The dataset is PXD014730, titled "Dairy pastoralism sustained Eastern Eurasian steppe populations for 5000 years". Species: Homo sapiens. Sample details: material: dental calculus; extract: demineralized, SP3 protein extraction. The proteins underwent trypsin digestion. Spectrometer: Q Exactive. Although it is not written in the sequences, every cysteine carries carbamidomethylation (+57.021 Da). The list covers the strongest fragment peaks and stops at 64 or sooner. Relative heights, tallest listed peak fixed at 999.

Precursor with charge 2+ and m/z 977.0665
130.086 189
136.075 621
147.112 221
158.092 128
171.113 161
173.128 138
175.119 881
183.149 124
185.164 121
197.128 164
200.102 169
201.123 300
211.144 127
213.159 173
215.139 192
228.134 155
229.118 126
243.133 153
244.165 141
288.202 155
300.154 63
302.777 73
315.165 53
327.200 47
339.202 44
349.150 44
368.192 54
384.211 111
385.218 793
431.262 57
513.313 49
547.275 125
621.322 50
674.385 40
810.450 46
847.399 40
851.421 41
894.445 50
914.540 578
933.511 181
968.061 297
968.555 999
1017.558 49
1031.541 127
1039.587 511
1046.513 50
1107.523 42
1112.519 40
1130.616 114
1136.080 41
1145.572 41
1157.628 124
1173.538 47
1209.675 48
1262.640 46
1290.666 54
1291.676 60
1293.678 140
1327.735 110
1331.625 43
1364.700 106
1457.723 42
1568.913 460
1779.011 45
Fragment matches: 175.119 [y1 +R], 288.202 [y2 +L], 914.540 [y9], 1157.628 [y12 +GAD], 1327.735 [y14 +GL], 1568.913 [y16 +KL], 385.218 [b3 +RLD], 513.313 [b4 +K], 1039.587 [b10], 1779.011 [b18], 158.092 [y1-NH3], 368.192 [b3-NH3], 968.061 [p-H2O^2], 968.555 [p-NH3^2], 171.113 [int LG], 173.128 [int VT-CO], 200.102 [int AQ], 201.123 [int VT], 228.134 [int QV], 229.118 [int LD]
Suggested sequence: RLDKLGLGADVAQVTGALR
Confidence in the match: 90%
Elemental formula: C84H149N27O26 | Calculated mass: 1952.1167 Da | Error: +0.9 ppm | Matched intensity: 59% | Bonds covered: 7 of 18 | Protein: Matrix metalloproteinase-9 (MMP9, P14780) | Location: 600-618 | Observed mass: 1952.118 Da